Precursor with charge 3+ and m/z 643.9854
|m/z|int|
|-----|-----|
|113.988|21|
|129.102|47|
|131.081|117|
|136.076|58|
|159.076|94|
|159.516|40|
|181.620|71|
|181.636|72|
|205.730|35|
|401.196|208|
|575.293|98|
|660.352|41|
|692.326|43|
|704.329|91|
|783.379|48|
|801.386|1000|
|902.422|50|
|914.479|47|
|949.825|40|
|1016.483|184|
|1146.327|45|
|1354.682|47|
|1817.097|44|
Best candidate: SAGTMKPTQNLPEGQQSR (0.90)
Calculated monoisotopic mass: 1928.9374 Da
Share of listed intensity explained: 76%
From protein: Rhodanese-like domain-containing protein 14, chloroplastic (At4g27700, Q94A65)
Protein positions: 168-185
Neutral mass: 1928.934 Da
What each peak is: 575.293 (y5), 704.329 (y6), 801.386 (y7), 401.196 (y7^2), 914.479 (y8), 1354.682 (y12), 159.076 (b2), 1016.483 (b10), 783.379 (y7-H2O), 131.081 (a2)

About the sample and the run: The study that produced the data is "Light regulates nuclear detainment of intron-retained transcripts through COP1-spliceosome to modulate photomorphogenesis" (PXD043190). Material from Arabidopsis thaliana was analysed. Recorded for this sample: genotype: DCS1 overexpression (YFP tag); treatment: immunoprecipitation bait DCS1 (YFP tag). The proteins had been digested by trypsin. The fragmentation method was HCD, and the measurements were made on Orbitrap Fusion.